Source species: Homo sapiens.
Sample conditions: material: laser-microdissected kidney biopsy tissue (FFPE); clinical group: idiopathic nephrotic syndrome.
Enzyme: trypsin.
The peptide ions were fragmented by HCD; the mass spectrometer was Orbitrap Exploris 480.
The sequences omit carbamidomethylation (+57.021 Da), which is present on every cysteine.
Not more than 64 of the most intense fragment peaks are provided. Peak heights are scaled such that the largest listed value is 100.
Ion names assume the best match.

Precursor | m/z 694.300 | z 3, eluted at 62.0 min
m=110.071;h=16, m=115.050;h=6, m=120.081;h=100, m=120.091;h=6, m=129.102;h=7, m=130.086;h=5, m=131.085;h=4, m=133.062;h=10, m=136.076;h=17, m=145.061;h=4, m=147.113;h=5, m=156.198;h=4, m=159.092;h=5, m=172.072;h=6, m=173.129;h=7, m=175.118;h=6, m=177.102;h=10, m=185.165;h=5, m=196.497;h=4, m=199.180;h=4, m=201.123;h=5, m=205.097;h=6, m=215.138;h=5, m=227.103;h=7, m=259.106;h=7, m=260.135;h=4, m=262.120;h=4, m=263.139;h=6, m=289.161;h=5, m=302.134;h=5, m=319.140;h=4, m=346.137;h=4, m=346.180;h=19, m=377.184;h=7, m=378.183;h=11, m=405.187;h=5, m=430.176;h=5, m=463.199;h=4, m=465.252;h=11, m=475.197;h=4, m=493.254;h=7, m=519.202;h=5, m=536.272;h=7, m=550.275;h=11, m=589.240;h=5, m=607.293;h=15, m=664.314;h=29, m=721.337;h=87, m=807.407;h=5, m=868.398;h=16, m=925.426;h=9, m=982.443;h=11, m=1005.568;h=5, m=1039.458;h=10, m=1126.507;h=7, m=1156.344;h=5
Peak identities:
b(2)	115.050
imm F	120.081
int GS	145.061
b(3)	172.072
y(1)	175.118
int FG-CO	177.102
int FG	205.097
b(4)	259.106
int FGG	262.120
y(3)	289.161
int FGGG	319.140
b(5)	346.137
y(4)	346.180
b(6)-H2O	475.197
y(5)	493.254
y(6)	550.275
b(8)-H2O	589.240
y(7)	607.293
y(8)	664.314
y(9)	721.337
y(10)	868.398
y(11)	925.426
y(12)	982.443
y(13)	1039.458
y(14)	1126.507
Call: GGGSSFGGGSGFSGGGFGGGGFGGGR
Conf.: very high, 99%
Modified residues: none
Molecular formula: C88H121N29O31
Calculated mass: 2079.8783 Da
Taxon: Homo sapiens
Precursor neutral mass: 2079.878 Da
Specificity: one end was not made by the enzyme